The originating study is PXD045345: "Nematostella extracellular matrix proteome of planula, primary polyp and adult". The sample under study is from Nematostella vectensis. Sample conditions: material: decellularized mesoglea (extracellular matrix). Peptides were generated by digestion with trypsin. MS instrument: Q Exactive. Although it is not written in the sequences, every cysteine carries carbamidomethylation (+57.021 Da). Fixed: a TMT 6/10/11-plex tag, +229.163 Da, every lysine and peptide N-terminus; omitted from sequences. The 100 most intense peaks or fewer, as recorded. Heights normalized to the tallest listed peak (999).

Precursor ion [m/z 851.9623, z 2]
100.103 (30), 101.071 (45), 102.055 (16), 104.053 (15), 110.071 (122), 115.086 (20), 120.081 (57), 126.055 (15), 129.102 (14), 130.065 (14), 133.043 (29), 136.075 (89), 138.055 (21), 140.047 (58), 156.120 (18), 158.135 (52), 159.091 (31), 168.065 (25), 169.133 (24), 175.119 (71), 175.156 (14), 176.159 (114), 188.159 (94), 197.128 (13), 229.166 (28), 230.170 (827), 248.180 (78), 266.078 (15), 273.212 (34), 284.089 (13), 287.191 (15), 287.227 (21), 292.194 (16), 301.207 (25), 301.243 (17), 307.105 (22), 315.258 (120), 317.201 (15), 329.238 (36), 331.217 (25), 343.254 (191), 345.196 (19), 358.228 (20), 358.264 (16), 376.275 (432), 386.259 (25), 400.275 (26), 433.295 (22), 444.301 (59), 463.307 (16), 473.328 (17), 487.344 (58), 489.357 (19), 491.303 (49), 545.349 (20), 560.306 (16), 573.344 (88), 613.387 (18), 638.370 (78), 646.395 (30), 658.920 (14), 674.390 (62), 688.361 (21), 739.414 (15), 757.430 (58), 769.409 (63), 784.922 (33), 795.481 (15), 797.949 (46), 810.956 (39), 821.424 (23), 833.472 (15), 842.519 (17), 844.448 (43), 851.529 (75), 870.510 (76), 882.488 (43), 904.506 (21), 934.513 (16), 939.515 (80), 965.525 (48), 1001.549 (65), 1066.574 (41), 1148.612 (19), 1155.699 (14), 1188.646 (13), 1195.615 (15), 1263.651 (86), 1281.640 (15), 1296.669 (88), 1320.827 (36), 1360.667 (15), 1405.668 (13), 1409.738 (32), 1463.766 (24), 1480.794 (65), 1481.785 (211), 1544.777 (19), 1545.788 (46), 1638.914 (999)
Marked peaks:
376.28  y1 +K
491.30  y2 +D
638.37  y3 +F
769.41  y4 +M
882.49  y5 +L
1360.67  y9
343.25  b1 +I
444.30  b2 +T
573.34  b3 +E
674.39  b4 +T
821.42  b5 +M[+15.9949]
934.51  b6 +L
358.26  y1-H2O
965.53  y6-CH4SO
1066.57  y7-CH4SO
1195.62  y8-CH4SO
1296.67  y9-CH4SO
757.43  b5-CH4SO
870.51  b6-CH4SO
1001.55  b7-CH4SO
1148.61  b8-CH4SO
1263.65  b9-CH4SO
315.26  a1
545.35  a3
646.40  a4
102.06  immonium E
104.05  immonium M
120.08  immonium F
230.17  cleaved tag
Likeliest peptide: ITETM[+15.9949]LMFDK
Confidence: 0.99
Formula: C70[13C]8H129N13[15N]2O22S2
Calculated monoisotopic mass: 1701.9087 Da
Precursor mass error: +0.8 ppm
Share of listed intensity explained: 44%
Cleavages seen: 9 of 9
Order taken from the database: none